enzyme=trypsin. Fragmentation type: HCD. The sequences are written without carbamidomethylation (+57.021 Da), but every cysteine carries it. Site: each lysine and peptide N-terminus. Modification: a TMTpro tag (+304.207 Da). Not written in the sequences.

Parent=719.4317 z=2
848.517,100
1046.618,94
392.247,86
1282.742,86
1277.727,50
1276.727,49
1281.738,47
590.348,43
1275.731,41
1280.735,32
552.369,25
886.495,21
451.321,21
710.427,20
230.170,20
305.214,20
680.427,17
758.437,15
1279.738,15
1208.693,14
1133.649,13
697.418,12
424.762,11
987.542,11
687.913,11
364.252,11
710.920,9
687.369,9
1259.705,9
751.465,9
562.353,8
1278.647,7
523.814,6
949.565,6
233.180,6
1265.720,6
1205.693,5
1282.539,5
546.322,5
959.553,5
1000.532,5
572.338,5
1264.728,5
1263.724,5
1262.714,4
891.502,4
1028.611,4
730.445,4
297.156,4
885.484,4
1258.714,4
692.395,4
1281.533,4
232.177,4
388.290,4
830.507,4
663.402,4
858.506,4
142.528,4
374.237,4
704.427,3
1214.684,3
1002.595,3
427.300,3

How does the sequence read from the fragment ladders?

In neutral form, the 2+ precursor at m/z 719.4317 has a mass of 1436.849 Da.

y series (read from the C-terminus; start 19.018, water plus a proton):
y1 451.321: +432.303 = K(+304.21)
y2 552.369: +101.048 = T
y3 680.427: +128.058 = Q
y4 751.465: +71.038 = A
y5 848.517: +97.052 = P
y6 949.565: +101.048 = T
y7 1046.618: +97.053 = P
Subtract the last y ion from the whole peptide (MH+): 391.24 = S with the terminal +304.21

The b ladder begins at 1.007 (a proton) and is read from the N-terminus:
b1 392.247: +391.240 = S with the terminal +304.21
b3 590.348: +198.101 = a mass that would fit P + T
b5 758.437: +168.089 = a mass that would fit A + P
b6 886.495: +128.058 = Q
b7 987.542: +101.047 = T
Delta (MH+ - H2O - last b): 432.30 = K(+304.21)

Peptide match SPTPAQTK; calc. mass 1436.848 Da.

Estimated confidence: 99%
Marked peaks:
297.156,PAQ internal
305.214,cleaved tag
364.252,a1
392.247,b1
424.762,y5 2+
451.321,y1
523.814,y7 2+
552.369,y2
562.353,a3
572.338,b3-H2O
590.348,b3
663.402,y3-NH3
680.427,y3
710.427,p-H2O 2+
710.920,p-NH3 2+
730.445,a5
751.465,y4
758.437,b5
830.507,y5-H2O
848.517,y5
858.506,a6
886.495,b6
949.565,y6
959.553,a7
987.542,b7
1028.611,y7-H2O
1046.618,y7